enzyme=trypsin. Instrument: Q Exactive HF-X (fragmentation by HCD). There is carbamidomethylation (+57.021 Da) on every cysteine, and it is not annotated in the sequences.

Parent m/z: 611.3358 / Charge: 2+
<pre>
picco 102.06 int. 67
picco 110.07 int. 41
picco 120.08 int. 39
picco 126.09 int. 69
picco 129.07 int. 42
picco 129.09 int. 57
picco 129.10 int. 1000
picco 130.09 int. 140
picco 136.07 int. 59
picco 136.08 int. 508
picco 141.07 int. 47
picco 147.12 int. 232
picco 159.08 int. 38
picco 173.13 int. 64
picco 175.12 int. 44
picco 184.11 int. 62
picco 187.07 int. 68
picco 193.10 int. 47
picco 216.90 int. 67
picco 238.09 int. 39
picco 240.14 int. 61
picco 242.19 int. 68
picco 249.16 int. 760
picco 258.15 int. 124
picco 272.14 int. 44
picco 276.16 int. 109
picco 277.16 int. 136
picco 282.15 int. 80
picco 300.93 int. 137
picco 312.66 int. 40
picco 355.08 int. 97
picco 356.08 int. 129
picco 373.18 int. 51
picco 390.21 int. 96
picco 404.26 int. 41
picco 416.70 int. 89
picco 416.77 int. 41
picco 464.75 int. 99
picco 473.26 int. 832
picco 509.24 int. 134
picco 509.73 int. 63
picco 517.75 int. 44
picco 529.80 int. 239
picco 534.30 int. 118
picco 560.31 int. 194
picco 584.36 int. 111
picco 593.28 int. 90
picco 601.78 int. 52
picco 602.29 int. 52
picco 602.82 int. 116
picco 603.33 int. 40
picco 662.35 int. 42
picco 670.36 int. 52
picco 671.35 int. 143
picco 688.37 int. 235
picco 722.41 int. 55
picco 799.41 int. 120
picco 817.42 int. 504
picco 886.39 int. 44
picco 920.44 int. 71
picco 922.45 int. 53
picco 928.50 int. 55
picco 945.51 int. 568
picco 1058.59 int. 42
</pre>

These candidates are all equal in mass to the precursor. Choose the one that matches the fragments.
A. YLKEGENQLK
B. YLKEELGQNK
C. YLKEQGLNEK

Best fit: C

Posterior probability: 99%
Fragment matches: imm(E) (102.06), y1-H2O (129.10), y1-NH3 (130.09), imm(Y) (136.08), y1 (147.12), int LK (242.19), a2 (249.16), y2-H2O (258.15), y5-NH3 2+ (272.14), y2 (276.16), b2 (277.16), y3-NH3 (373.18), y3 (390.21), b8-H2O 2+ (464.75), y8 2+ (473.26), y9 2+ (529.80), b4 (534.30), y5 (560.31), precursor-NH3 2+ (602.82), y6-H2O (670.36), y6-NH3 (671.35), y6 (688.37), y7-H2O (799.41), y7 (817.42), b8-H2O (928.50), y8 (945.51), y9 (1058.59)